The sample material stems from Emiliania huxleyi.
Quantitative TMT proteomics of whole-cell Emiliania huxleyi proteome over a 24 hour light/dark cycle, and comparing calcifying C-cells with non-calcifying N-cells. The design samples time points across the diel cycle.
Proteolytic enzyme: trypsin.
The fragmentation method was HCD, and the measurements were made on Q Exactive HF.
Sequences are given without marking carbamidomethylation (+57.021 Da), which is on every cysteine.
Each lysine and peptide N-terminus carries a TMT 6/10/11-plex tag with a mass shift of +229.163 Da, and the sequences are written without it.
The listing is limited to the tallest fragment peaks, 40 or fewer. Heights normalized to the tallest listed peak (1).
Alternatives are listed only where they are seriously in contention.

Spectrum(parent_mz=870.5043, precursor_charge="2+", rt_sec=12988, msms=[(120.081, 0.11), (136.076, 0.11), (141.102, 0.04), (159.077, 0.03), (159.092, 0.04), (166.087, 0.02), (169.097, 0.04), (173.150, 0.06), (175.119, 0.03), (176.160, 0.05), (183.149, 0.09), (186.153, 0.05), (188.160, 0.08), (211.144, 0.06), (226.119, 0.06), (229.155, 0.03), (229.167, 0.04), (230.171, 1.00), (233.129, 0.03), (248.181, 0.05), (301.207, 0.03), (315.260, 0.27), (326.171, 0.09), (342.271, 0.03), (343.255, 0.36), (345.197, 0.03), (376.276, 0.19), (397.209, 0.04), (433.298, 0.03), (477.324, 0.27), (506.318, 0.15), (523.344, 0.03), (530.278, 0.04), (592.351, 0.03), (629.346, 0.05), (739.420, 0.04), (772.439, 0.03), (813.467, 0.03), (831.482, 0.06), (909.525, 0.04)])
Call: IYPLDAVFDTK (prob. 99%)
Elemental formula: C77[13C]8H132N14[15N]2O22
Calculated mass: 1738.9911 Da
Error: +1.7 ppm
Share of listed intensity explained: 76%
Backbone bonds with an ion: 7 of 10
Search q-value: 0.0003
Protein match: Enoyl-ACP reductase (EMIHUDRAFT_462385, R1DPI9)
Residues: 120-130
Protein's organism: Emiliania huxleyi
Neutral mass: 1738.994 Da
Residues the ladder does not order: P3-D5, A6-V7
Explained peaks: immonium F 120.08; immonium Y 136.08; int. PL-CO 183.15; int. PL 211.14; whole tag 230.17; a1 315.26; int. PLD 326.17; b1 343.26; y1 376.28; int. PLDA 397.21; y2 477.32; b2 506.32; y3 592.35; y4 739.42; b5-H2O 813.47; b5 831.48; y6 909.53